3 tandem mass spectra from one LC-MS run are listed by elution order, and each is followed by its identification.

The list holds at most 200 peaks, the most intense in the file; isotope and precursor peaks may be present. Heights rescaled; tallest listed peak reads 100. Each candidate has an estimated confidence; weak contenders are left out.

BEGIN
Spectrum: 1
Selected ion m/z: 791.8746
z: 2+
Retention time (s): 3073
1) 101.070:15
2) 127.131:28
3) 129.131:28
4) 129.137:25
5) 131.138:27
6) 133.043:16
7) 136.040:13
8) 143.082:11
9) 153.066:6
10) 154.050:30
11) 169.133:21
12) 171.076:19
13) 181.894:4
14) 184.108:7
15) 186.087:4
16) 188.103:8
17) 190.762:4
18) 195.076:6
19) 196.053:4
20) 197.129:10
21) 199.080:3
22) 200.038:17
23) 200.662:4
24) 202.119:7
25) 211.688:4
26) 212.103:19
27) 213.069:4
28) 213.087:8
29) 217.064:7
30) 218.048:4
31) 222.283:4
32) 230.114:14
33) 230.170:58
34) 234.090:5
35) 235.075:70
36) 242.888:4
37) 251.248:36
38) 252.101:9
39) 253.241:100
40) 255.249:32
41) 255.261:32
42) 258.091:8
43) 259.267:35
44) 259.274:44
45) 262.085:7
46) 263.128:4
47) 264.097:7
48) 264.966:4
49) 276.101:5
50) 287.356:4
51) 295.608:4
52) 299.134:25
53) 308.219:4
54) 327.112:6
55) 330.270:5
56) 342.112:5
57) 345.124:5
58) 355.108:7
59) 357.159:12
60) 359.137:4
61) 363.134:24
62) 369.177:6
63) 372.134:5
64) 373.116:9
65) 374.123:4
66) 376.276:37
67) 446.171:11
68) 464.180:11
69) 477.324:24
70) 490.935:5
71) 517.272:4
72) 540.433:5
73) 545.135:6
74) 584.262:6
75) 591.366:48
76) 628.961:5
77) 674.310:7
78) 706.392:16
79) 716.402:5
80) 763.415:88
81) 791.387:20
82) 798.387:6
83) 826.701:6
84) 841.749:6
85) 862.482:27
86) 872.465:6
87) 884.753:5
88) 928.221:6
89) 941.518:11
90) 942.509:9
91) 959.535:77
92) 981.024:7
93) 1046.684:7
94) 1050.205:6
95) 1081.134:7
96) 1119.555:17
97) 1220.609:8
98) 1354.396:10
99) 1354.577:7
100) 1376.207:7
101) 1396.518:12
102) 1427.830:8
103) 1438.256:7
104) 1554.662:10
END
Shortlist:
1. SM[Oxidation]QTC[Carbamidomethyl]PVGDNTK[TMT6plex] (prob. 0.99)
Mods: oxidation on M2, carbamidomethylation on C5 and a TMT 6/10/11-plex tag on K12
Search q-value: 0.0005
Precursor neutral mass: 1581.735 Da
Peak annotations: immonium Q (101.070) | reporter (127.131) | reporter (129.131) | reporter (129.137) | reporter (131.138) | immonium C(cam) (133.043) | b2-CH4SO (171.076) | b2-H2O (217.064) | intact tag (230.170) | b2 (235.075) | b3-CH4SO (299.134) | b3-H2O (345.124) | internal C[Carbamidomethyl]PV (357.159) | internal TC[Carbamidomethyl]P (359.137) | b3 (363.134) | internal PVGD (369.177) | y1 (376.276) | b4-H2O (446.171) | b4 (464.180) | y2 (477.324) | y3 (591.366) | y4 (706.392) | y5 (763.415) | y6 (862.482) | y7-H2O (941.518) | y7-NH3 (942.509) | y7 (959.535) | y8 (1119.555) | y9 (1220.609)

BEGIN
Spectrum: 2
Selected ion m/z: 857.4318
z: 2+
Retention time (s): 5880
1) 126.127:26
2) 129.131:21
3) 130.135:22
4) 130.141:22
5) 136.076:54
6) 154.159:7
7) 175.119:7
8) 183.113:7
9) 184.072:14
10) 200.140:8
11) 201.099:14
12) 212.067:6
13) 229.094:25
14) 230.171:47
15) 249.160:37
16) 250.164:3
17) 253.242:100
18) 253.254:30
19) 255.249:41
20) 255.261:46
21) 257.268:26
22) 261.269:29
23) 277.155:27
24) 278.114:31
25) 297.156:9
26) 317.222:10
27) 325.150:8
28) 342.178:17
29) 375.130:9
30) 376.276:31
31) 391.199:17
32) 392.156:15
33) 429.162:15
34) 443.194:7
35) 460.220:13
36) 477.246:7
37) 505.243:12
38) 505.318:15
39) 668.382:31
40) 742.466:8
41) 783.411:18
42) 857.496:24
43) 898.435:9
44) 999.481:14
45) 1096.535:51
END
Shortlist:
1. IYNNLPTDDYEK[TMT6plex] (prob. 0.99)
Mods: a TMT 6/10/11-plex tag on K12
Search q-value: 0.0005
Precursor neutral mass: 1712.849 Da
Peak annotations: reporter (126.127) | reporter (129.131) | reporter (130.135) | reporter (130.141) | immonium Y (136.076) | intact tag (230.171) | a2 (249.160) | a2+i (250.164) | b2 (277.155) | internal NNL (342.178) | y1 (376.276) | b3 (391.199) | internal YNN (392.156) | internal PTDD (429.162) | a4 (477.246) | b4 (505.243) | y2 (505.318) | y3 (668.382) | y4 (783.411) | y5 (898.435) | y6 (999.481) | y7 (1096.535)

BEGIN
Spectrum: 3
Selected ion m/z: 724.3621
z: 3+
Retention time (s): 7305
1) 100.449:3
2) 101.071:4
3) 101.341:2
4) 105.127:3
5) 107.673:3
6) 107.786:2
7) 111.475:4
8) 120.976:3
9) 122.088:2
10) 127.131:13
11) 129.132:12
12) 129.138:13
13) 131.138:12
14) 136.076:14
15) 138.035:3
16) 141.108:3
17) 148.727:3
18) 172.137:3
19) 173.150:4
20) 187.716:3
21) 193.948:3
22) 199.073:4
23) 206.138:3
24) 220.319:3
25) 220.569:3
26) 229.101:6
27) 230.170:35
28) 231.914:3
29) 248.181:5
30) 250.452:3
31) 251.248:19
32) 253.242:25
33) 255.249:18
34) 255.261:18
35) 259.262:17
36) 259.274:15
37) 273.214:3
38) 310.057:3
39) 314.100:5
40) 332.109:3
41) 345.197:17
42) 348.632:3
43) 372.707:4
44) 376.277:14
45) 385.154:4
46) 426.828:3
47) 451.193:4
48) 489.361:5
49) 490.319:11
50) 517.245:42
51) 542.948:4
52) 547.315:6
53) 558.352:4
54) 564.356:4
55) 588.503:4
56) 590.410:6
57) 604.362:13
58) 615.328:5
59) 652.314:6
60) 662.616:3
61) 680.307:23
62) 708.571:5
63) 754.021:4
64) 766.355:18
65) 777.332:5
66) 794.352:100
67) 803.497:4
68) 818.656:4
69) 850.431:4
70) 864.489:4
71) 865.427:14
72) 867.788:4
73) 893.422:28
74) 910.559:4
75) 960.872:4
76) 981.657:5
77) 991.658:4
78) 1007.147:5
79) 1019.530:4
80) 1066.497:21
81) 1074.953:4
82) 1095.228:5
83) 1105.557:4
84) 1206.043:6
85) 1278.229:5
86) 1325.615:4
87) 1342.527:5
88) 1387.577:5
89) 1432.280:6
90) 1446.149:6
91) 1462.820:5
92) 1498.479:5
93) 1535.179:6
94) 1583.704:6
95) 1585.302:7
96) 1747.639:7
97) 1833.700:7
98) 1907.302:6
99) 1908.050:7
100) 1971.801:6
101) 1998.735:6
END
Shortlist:
1. [TMT6plex]-N[Deamidated]GDYNVVIN[Deamidated]TDMNNK[TMT6plex] (prob. 0.99)
Mods: a TMT 6/10/11-plex tag on the N-terminus, deamidation on N1, deamidation on N9 and a TMT 6/10/11-plex tag on K15
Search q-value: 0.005
Precursor neutral mass: 2170.064 Da
Peak annotations: reporter (127.131) | reporter (129.132) | reporter (129.138) | reporter (131.138) | immonium Y (136.076) | intact tag (230.170) | internal N[Deamidated]TD-H2O (314.100) | internal N[Deamidated]TD (332.109) | b1 (345.197) | y1 (376.277) | y2 (490.319) | b3 (517.245) | y3 (604.362) | a4 (652.314) | b4 (680.307) | a5 (766.355) | b5-NH3 (777.332) | b5 (794.352) | y5 (850.431) | a6 (865.427) | b6 (893.422) | y7 (1066.497)

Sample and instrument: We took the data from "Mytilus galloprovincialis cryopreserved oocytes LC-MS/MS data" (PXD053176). Derived from Mytilus galloprovincialis. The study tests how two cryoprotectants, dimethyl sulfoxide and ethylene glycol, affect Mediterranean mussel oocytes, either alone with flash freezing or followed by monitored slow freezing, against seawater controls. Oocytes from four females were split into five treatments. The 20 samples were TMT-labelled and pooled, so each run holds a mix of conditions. Conditions of this sample: material: oocytes; multiplexed conditions: seawater control, DMSO 1.5 M, ethylene glycol 1.5 M, each cryoprotectant with flash freezing or monitored slow freezing; fraction: 2. Proteins were proteolysed with trypsin. The instrument was LTQ Orbitrap Elite.